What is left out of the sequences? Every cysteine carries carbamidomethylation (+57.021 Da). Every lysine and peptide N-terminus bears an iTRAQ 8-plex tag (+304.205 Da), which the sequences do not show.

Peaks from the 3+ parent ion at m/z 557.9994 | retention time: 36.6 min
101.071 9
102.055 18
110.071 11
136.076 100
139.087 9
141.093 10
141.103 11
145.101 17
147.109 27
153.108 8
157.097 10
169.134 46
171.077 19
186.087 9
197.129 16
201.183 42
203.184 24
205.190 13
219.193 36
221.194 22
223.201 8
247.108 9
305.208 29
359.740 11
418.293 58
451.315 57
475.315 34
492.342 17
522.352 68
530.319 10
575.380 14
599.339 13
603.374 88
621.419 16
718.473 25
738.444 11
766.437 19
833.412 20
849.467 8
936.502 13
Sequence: LGQYTSPVAK
Confidence: 99%
Matched intensity: 65%
Bond coverage: 8 of 9
Residues whose order the peaks leave open: T5-S6
Explained peaks:
101.071 9 Q immonium
102.055 18 unknown
110.071 11 unknown
136.076 100 Y immonium
139.087 9 unknown
141.093 10 unknown
141.103 11 unknown
145.101 17 unknown
147.109 27 unknown
153.108 8 unknown
157.097 10 unknown
169.134 46 internal PV-CO
171.077 19 unknown
186.087 9 internal GQ
197.129 16 internal PV
201.183 42 unknown
203.184 24 unknown
205.190 13 unknown
219.193 36 unknown
221.194 22 unknown
223.201 8 unknown
247.108 9 unknown
305.208 29 intact tag
359.740 11 y4^2+
418.293 58 b1
451.315 57 y1
475.315 34 b2
492.342 17 unknown
522.352 68 y2
530.319 10 unknown
575.380 14 a3
599.339 13 y8^2+
603.374 88 b3
621.419 16 y3
718.473 25 y4
738.444 11 a4
766.437 19 b4
833.412 20 unknown
849.467 8 b5-H2O
936.502 13 b6-H2O

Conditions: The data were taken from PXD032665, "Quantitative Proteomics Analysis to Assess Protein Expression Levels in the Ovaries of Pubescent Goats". Organism(s): Capra hircus. Recorded for this sample: strain: Anhui white goat; material: ovary; itraq mix: prepubertal and pubertal ovaries. The sample was digested using trypsin. Instrument | Q Exactive HF.